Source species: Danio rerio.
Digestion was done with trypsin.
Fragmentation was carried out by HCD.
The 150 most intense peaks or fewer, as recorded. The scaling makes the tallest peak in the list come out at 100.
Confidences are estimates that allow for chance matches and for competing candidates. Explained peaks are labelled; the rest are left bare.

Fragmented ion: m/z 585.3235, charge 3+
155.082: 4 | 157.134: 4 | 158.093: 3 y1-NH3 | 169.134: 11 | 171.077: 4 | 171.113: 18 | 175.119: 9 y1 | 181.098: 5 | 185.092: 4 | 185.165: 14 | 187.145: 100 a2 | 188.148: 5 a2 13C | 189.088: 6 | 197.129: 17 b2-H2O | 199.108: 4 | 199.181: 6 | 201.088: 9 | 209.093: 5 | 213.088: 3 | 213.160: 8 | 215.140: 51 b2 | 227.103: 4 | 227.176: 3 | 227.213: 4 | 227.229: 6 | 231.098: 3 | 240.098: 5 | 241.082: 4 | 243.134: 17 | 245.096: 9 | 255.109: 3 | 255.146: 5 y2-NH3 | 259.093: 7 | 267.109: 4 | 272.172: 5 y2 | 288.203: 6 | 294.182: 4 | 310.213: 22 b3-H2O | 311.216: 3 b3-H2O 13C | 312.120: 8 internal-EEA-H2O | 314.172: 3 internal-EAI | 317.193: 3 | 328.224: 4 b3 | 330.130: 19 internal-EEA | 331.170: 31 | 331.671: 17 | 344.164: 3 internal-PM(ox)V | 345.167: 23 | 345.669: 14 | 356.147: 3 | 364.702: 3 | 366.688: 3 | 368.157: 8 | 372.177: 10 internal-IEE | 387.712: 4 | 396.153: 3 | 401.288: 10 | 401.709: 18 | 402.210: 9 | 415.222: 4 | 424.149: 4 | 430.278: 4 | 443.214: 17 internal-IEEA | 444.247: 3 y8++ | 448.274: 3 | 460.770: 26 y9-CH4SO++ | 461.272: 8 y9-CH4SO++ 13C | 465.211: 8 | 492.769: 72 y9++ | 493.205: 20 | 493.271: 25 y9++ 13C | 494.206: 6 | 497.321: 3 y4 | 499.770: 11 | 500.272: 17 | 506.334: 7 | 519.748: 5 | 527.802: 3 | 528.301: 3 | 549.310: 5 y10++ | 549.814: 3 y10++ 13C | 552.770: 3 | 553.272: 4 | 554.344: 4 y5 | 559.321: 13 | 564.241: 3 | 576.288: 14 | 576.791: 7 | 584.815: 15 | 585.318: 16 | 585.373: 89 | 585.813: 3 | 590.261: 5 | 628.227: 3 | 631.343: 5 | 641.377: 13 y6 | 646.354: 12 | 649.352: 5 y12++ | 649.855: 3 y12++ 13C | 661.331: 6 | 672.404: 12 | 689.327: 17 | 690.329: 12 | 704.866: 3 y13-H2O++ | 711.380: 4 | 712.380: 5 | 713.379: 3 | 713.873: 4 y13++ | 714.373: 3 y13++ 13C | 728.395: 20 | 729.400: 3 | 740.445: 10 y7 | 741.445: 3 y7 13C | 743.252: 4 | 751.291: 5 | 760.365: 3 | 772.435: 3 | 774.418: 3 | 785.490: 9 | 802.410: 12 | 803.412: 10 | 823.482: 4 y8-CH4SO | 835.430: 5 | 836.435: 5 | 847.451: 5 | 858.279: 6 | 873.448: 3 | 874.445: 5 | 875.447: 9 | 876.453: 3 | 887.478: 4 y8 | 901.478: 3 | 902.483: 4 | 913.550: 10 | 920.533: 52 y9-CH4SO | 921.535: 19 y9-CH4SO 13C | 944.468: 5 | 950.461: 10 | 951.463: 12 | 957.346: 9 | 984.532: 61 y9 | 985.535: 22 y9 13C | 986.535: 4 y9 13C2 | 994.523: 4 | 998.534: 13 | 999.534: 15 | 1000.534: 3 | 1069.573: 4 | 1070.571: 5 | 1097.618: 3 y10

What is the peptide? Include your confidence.
TIIEEAIPM(ox)VSGPKPR
Probability: 99%

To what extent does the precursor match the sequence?
The theoretical value, m/z 585.3221, yields a relative error of +2.4 ppm.

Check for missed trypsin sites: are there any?
None were missed.